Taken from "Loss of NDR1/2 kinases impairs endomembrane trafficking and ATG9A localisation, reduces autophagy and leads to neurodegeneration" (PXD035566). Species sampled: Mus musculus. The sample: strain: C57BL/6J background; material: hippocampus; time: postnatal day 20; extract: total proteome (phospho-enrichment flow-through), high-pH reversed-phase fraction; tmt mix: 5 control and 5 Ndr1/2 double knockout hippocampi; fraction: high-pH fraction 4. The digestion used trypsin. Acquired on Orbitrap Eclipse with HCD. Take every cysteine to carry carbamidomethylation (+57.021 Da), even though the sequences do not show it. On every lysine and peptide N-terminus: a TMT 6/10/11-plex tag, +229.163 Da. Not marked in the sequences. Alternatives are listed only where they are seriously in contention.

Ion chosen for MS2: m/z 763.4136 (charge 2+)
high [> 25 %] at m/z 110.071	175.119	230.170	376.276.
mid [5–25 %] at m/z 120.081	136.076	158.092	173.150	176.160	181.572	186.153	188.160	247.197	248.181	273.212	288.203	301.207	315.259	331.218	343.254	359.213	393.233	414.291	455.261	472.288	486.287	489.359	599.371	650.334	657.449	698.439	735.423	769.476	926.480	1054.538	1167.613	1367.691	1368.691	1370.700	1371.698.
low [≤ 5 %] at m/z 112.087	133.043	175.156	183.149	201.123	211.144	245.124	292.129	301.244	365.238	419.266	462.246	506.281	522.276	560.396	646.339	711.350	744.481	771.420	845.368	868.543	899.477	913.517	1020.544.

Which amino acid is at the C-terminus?
R, arginine.

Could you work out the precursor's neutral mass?
With 1.00728 as the proton mass, (m/z − 1.00728) × 2 = 1524.813 Da.

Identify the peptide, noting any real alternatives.
EFSGLYQPLSR, probability 99%

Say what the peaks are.
112.087 (Imm-R-NH3), 120.081 (Imm-F), 136.076 (Imm-Y), 158.092 (y1-NH3), 175.119 (y1), 230.170 (cleaved tag), 245.124 (y2-NH3), 292.129 (int FSG), 331.218 (a1), 359.213 (b1), 455.261 (y4-NH3), 472.288 (y4), 506.281 (b2), 650.334 (b4), 926.480 (b6), 1020.544 (y9), 1054.538 (b7), 1167.613 (y10)

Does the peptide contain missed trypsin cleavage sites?
No missed cleavages.

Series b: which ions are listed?
b1, b2, b4, b6 and b7.

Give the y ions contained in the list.
y1, y4, y9 and y10.

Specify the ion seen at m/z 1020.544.
The peak at m/z 1020.544 is the ion y9, which here means the last 9 residues (SGLYQPLSR), charge 1+.